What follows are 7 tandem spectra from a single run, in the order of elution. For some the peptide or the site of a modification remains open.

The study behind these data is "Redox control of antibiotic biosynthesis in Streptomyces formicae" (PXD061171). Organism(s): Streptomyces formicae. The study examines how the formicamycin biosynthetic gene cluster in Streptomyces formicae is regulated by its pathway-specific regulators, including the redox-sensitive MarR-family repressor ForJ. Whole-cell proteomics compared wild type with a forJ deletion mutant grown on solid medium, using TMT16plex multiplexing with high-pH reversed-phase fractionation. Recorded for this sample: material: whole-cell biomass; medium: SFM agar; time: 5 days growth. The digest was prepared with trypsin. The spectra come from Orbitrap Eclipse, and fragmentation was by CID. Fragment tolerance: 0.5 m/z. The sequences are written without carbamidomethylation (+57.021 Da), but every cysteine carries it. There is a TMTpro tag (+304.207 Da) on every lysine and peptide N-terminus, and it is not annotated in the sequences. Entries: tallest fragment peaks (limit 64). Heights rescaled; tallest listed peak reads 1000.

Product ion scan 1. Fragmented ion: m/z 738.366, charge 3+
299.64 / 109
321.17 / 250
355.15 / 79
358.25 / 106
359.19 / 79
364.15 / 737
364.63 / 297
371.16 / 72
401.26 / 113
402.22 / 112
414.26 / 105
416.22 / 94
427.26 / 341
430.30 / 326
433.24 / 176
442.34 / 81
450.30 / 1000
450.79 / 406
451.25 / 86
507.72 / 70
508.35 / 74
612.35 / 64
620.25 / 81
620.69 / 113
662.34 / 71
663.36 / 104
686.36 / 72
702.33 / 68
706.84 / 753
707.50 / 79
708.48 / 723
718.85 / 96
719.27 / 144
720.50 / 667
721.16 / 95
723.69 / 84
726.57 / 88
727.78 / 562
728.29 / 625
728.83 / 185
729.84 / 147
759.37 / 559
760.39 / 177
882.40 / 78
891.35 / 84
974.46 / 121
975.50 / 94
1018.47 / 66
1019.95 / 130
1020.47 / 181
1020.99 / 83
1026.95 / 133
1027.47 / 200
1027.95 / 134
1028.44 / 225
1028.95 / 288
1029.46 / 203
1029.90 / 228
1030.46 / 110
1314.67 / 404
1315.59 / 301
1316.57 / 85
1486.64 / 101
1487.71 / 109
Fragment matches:
- y3 +PVR, 371.16
- y4 +A, 442.34
- y5^2 +R, 299.64
- y6^2 +E, 364.15
- y8^2 +GD, 450.30
- y9^2 +N(+0.98), 507.72
- y12^2 +PGA, 620.69
- y12^3, 414.26
- y15^2 +GGT, 728.29
- y19^2, 891.35
- b2 +GA, 433.24
- b6, 759.37
- b9 +GGT, 974.46
- b13, 1314.67
- b14^2 +G, 686.36
- b15 +D, 1486.64
- b20^2, 1020.47
- y15-H2O^2, 718.85
- b6 M+1, 760.39
- b9 M+1, 975.50
- b13 M+1, 1315.59
- b15 M+1, 1487.71
Interpretation: GAPGGDGGTPGAN(+0.98)GDERAPVR
Conf.: 95%
Competing matches: nothing close

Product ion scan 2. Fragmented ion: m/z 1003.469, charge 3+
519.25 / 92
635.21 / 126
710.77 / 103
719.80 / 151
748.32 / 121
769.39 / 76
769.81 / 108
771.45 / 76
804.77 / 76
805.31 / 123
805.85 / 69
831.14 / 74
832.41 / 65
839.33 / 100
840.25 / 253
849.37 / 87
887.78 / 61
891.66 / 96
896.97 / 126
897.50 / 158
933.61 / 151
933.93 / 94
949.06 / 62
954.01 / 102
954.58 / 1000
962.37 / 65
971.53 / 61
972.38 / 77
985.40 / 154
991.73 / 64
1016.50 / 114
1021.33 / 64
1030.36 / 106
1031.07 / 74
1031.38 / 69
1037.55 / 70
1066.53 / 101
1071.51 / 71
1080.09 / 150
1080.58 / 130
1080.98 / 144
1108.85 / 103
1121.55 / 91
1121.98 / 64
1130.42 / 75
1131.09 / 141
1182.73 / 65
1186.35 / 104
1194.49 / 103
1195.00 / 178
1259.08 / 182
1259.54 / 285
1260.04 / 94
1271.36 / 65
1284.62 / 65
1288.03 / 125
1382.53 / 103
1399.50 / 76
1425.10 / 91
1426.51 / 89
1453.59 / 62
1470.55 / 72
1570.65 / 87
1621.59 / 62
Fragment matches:
- y7, 748.32
- y8 +T, 849.37
- y12, 1271.36
- y13 +Q, 1399.50
- y14 +A, 1470.55
- b5, 839.33
- b7 +VV, 1037.55
- b10^2 +YTH, 719.80
- b11^2 +V, 769.39
- b12^2 +A, 805.31
- b14^2 +QE, 933.61
- b16^2 +GH, 1030.36
- b17^2 +V, 1080.09
- b19^2 +TQ, 1195.00
- b20^2 +E, 1259.08
- b22^3 +GN, 896.97
- b24^3 +GD, 954.58
- y8-NH3, 832.41
- y13-NH3, 1382.53
- y14-NH3, 1453.59
- b8-H2O, 1182.73
- b9-NH3, 1284.62
- b18-H2O^2, 1121.55
- y24^2 or b21^2, 1288.03
Interpretation: QGAYDVVYTHVAQEGHVTQEGNGDE as its M+1 isotope
Conf.: 80%
Competing matches: nothing close

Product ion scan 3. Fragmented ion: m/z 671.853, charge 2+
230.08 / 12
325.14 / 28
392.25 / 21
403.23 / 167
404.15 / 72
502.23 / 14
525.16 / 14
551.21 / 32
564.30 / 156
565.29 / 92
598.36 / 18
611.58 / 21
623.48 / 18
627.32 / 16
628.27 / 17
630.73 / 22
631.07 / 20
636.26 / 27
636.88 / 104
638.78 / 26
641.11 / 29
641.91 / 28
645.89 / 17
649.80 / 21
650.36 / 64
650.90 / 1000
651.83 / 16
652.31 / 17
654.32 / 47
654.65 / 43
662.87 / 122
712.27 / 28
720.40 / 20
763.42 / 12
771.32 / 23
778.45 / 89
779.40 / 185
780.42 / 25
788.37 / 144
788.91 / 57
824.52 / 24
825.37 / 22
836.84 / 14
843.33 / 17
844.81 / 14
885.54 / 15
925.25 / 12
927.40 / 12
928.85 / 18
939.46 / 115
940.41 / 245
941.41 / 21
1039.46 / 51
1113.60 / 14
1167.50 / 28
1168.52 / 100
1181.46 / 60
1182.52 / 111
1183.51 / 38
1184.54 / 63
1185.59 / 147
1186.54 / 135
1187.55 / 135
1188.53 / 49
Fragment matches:
- y3 +VER, 403.23
- y6 +FLD, 778.45
- b1 +S, 392.25
- b3 +GD, 564.30
- b5 +FL, 824.52
- b6 +D, 939.46
- b8 +VE, 1167.50
Interpretation: SGDFLDVER as its M+1 isotope
Conf.: 75%
Competing matches: nothing close

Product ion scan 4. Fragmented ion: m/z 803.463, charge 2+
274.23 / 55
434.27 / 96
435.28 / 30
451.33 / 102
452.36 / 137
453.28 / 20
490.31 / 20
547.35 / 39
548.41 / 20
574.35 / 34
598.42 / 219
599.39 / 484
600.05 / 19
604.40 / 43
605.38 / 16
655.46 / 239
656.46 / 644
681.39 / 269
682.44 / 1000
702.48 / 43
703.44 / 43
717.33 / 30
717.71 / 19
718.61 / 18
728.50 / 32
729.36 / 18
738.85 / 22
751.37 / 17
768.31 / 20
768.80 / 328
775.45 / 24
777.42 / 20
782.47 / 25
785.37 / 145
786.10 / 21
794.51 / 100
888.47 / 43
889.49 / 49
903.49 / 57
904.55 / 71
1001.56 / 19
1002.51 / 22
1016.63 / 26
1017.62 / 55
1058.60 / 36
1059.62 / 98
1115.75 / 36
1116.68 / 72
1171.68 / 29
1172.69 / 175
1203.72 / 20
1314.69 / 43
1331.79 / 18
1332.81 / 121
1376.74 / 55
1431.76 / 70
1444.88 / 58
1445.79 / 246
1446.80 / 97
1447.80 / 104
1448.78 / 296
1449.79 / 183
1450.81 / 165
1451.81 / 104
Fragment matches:
- y2 +VR, 274.23
- y4 +SE, 490.31
- y6 +LV, 702.48
- y8 +GE, 888.47
- y10 +GL, 1058.60
- y11 +L, 1171.68
- b1 +E, 434.27
- b2 +L, 547.35
- b3 +G, 604.40
- b4 +L, 717.33
- b6 +GE, 903.49
- b7 +L, 1016.63
- b8 +V, 1115.75
- b10 +SE, 1331.79
- b1 M+1, 435.28
- b3 M+1, 605.38
Interpretation: ELGLGELVSEVR as its M+1 isotope
Conf.: 90%
Competing matches: nothing close

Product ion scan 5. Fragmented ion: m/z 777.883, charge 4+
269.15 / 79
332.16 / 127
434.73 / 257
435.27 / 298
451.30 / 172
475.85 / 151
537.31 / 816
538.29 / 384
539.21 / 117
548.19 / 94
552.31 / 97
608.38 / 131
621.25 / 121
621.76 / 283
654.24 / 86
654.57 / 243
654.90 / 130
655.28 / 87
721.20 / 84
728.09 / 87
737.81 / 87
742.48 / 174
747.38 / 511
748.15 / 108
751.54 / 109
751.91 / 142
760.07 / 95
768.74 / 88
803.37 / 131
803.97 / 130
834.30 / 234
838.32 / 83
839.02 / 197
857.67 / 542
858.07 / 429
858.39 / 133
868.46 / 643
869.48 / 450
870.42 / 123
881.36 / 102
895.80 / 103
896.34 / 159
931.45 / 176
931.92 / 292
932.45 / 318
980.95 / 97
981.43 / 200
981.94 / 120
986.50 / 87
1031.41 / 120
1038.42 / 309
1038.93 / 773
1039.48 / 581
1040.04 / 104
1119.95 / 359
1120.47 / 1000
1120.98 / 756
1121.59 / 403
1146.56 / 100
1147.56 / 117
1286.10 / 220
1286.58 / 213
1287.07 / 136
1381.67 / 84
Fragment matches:
- y5, 537.31
- y5^2, 269.15
- y6 +A, 608.38
- y8 +PY, 868.46
- y8^2, 434.73
- y9 +Y, 1031.41
- y10 +D, 1146.56
- y14^2, 751.91
- b12^2, 838.32
- b13^2 +D, 896.34
- b14^2 +A, 931.92
- b15^2 +V, 980.95
- b16^2 +D, 1038.93
- b17^2 +Y, 1120.47
- y5 M+1, 538.29
- y8 M+1, 869.48
Interpretation: AFECWIHAGDIADAVDYPYAPPAPR as its M+2 isotope
Conf.: 90%
Competing matches: nothing close

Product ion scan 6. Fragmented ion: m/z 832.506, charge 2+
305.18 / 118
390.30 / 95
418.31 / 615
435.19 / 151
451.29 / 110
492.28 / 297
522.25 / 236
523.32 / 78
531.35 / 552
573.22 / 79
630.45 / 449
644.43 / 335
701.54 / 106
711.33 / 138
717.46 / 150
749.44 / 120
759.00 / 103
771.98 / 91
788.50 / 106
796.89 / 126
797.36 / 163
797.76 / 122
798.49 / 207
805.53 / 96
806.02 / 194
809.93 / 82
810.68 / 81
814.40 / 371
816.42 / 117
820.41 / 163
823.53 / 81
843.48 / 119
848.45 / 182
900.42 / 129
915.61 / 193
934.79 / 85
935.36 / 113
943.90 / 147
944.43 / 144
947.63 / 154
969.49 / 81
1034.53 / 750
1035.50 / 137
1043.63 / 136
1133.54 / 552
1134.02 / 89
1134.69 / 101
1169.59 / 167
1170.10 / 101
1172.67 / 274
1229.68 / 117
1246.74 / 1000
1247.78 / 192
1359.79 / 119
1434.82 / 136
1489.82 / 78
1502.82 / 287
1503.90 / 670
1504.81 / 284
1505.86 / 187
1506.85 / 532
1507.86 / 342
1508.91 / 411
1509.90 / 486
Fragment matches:
- y3 +LFR, 435.19
- y4 +G, 492.28
- y6 +QE, 749.44
- y7 +V, 848.45
- y8 +V, 947.63
- y9 +S, 1034.53
- y10 +V, 1133.54
- y11 +L, 1246.74
- b1 +L, 418.31
- b2 +L, 531.35
- b3 +V, 630.45
- b4 +S, 717.46
- b5 +V, 816.42
- b6 +V, 915.61
- b7 +Q, 1043.63
- b8 +E, 1172.67
- b11 +GLF, 1489.82
- y2-NH3, 305.18
- b5-H2O, 798.49
- a1, 390.30
- a5, 788.50
- b9 or y11-NH3, 1229.68
- p-H2O^2, 823.53
- y9 M+1, 1035.50
- y11 M+1, 1247.78
Interpretation: LLVSVVQEGLFR
Conf.: 99%
Competing matches: nothing close

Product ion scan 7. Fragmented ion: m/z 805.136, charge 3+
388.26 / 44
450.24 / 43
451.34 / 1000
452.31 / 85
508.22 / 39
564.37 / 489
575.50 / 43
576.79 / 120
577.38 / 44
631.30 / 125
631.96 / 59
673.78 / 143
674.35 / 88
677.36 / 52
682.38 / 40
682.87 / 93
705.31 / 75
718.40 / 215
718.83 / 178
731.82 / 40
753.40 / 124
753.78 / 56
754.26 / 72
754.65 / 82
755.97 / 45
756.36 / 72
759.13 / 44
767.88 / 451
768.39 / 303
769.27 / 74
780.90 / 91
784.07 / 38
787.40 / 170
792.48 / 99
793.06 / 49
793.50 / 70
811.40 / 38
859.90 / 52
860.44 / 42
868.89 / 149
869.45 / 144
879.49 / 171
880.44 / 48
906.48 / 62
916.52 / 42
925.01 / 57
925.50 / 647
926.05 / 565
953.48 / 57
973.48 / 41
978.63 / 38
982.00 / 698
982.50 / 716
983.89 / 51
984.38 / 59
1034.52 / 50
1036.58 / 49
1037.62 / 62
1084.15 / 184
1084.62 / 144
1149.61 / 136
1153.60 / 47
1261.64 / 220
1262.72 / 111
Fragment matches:
- y1 +K, 451.34
- y2 +L, 564.37
- y3 +L, 677.36
- y4 +D, 792.48
- y5 +S, 879.49
- y6 +V, 978.63
- b3 +YLT, 682.38
- b4 +A, 753.40
- b6 +PW, 1036.58
- b7 +I, 1149.61
- b10^2 +GSA, 682.87
- b11^2 +A, 718.40
- b12^2 +V, 767.88
- b13^2 +S, 811.40
- b14^2 +D, 868.89
- b15^2 +L, 925.50
- b16^2 +L, 982.50
- b10-H2O^2, 673.78
- b14-H2O^2, 859.90
- y1 M+1, 452.31
- y5 M+1, 880.44
Interpretation: YLTAPWIGSAAVSDLLK
Conf.: 99%
Competing matches: nothing close